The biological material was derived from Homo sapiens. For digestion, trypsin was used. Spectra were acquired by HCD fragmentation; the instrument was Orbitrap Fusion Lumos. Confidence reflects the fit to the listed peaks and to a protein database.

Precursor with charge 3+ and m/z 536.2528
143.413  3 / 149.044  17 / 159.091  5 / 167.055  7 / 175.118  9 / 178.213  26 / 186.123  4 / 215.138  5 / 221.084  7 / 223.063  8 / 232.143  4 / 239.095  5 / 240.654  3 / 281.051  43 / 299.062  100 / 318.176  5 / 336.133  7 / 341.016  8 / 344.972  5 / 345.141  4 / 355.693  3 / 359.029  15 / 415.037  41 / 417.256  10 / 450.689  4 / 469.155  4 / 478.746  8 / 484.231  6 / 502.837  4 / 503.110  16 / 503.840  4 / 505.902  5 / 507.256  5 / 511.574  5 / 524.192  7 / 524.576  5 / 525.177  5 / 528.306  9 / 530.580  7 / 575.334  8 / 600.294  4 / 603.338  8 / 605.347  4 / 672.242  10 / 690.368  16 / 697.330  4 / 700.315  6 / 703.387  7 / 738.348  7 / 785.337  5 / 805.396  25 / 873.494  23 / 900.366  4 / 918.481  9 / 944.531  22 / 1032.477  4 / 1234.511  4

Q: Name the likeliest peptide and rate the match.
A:
* QM(ox)EHFLDSWK(gg)R - very high, 99%

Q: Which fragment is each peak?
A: 805.396 = y5 | 690.368 = y4 | 417.256 = y2 | 672.242 = b5-NH3 | 175.118 = y1 | 918.481 = y6 | 603.338 = y3 | 336.133 = b5-H2O(2+) | 524.192 = b4-H2O | 530.580 = parent-NH3(3+) | 785.337 = b6-NH3 | 159.091 = imm. W | 525.177 = b4-NH3 | 900.366 = b7-NH3 | 450.689 = b7-NH3(2+) | 345.141 = b5(2+)

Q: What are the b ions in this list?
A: b5.